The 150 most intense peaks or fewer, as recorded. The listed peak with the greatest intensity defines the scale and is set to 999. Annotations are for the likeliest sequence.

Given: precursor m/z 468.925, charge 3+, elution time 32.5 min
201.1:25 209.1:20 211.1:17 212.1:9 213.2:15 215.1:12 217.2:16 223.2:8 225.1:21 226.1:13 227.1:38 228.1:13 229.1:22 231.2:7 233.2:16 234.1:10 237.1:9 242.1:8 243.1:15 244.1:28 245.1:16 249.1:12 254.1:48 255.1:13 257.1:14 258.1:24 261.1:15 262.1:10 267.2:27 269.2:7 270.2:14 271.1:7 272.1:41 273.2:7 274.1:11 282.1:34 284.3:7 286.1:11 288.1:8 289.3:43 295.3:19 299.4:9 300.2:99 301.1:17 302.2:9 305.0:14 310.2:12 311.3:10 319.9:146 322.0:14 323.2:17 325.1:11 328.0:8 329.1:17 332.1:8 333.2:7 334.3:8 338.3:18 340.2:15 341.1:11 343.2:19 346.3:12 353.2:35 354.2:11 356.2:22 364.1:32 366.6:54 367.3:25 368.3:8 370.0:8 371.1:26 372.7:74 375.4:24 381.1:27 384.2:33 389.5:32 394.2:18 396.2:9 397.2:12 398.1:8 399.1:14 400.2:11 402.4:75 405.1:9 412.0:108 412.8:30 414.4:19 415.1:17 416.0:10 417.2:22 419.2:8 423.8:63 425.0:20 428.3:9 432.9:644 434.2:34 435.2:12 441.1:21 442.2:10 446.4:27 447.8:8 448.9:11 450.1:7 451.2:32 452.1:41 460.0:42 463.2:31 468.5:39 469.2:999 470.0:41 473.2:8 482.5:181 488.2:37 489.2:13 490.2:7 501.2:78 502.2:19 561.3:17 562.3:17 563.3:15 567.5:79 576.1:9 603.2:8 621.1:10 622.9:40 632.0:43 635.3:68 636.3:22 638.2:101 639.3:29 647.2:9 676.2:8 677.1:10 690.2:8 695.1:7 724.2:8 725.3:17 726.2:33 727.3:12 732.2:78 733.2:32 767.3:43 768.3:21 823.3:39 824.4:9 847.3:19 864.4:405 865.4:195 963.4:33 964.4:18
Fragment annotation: y7^2 at 432.9, y7 at 864.4, y7 isotope at 865.4, y8^2 at 482.5, b7^2 or y5^2 at 319.9, y5 or b7 at 638.2, y10^2 at 567.5, y4 at 501.2, y7-H2O^2 at 423.8, y8 at 963.4, y4 isotope at 502.2, y8 isotope at 964.4, b4 at 329.1
Call: AAEGIVPEHVLNR [very high, 99%]
Modified residues: none; Monoisotopic mass: 1403.7521 Da; Explained intensity: 34%; Bonds covered: 5 of 12; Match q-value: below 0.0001; Organism: Bacillus subtilis; Precursor neutral mass: 1403.753 Da; Residues whose order the peaks leave open: A1-E3, P7-H9, V10-R13

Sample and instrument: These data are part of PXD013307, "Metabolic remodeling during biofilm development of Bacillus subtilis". The sample was sourced from Bacillus subtilis subsp. subtilis NCIB 3610 = ATCC 6051 = DSM 10. The sample: strain: NCIB 3610; material: pellicle biofilm cells; time: 28 h. Proteins were digested with trypsin. Fragment ions were generated by HCD. Fragment masses are of low resolution, good to about 0.5 m/z.